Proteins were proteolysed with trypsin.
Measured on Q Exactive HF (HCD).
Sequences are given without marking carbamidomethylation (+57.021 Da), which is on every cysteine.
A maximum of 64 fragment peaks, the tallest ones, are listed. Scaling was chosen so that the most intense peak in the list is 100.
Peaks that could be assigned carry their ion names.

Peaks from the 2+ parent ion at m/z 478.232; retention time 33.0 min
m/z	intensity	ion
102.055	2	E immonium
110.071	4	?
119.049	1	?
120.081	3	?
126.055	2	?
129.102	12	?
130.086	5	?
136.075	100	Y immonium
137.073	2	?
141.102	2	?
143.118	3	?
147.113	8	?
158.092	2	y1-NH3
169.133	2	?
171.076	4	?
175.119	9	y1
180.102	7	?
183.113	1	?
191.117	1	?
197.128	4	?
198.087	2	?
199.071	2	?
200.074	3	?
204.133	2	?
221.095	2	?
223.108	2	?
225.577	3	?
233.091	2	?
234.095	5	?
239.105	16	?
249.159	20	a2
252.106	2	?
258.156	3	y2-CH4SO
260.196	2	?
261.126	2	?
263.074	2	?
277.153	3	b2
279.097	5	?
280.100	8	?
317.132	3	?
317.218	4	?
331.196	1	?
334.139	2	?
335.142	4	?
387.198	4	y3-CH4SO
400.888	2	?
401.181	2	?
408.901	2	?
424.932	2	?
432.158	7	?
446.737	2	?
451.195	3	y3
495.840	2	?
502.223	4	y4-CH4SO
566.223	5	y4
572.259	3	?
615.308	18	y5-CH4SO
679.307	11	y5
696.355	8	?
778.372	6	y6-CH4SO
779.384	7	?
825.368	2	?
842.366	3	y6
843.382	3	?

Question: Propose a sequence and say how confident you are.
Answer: LYLDEM[+15.9949]R - 99%

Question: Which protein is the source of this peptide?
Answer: Protein WHAT'S THIS FACTOR 1 homolog, chloroplastic (At4g01037, A0MFS5, Arabidopsis thaliana), residues 164 to 170 (shared; other genes: 1).

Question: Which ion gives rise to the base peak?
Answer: Identity of m/z 136.075: Y immonium - the immonium ion of tyrosine.

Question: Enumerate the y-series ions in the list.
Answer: y1, y3, y4, y5 and y6.

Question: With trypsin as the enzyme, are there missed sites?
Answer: Missed sites: 0.